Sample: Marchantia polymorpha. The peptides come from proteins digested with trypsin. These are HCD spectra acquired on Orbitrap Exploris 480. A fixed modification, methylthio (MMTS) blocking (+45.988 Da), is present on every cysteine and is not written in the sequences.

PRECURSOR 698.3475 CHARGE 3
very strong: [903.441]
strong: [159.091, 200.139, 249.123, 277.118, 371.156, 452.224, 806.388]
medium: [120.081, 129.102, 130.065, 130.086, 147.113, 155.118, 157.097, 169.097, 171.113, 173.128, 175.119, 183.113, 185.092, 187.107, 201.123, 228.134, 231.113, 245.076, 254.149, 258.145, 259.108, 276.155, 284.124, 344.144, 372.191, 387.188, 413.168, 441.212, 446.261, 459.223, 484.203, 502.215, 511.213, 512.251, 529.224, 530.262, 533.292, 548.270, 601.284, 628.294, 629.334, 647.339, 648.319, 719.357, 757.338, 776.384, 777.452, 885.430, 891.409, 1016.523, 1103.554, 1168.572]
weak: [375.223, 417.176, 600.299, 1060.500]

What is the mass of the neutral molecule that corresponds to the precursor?
(m/z − 1.00728) × 3 = 2092.021 Da.

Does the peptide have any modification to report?
Negative.

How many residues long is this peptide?
Residue count: 20.

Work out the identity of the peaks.
903.441 -> y9; 452.224 -> y9^2; 806.388 -> y8; 249.123 -> a2; 371.156 -> int. PSAD; 277.118 -> b2; 719.357 -> y7; 533.292 -> y5; 530.262 -> b5-H2O; 258.145 -> y2-H2O; 647.339 -> b6; 344.144 -> int. VED; 183.113 -> int. LS-H2O; 529.224 -> int. PSADSA; 629.334 -> b6-H2O; 891.409 -> b8; 147.113 -> y1; 1103.554 -> y11; 648.319 -> y6; 885.430 -> y9-H2O; 120.081 -> imm. F; 173.128 -> int. LS-CO; 129.102 -> y1-H2O; 185.092 -> int. PS; 187.107 -> int. VS; 548.270 -> b5; 387.188 -> int. SAVE; 372.191 -> b3-H2O; 276.155 -> y2; 459.223 -> b4-H2O; 245.076 -> int. ED; 157.097 -> int. PS-CO; 130.086 -> y1-NH3; 446.261 -> y4; 201.123 -> int. LS; 259.108 -> b2-H2O; 171.113 -> int. AV; 776.384 -> b7; 1016.523 -> y10; 169.097 -> int. VS-H2O; 375.223 -> y3

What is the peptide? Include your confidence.
EFLSAVEDVSLPSADSAVEK
Chance of being right: 99%

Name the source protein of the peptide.
AIG1-type G domain-containing protein (AXG93_3296s1110, A0A176WM66), residues 592 to 611.

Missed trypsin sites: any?
None were missed.

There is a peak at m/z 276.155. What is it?
Ion: y2. m/z: 276.155. Corresponds to the last 2 residues (EK), charge 1+.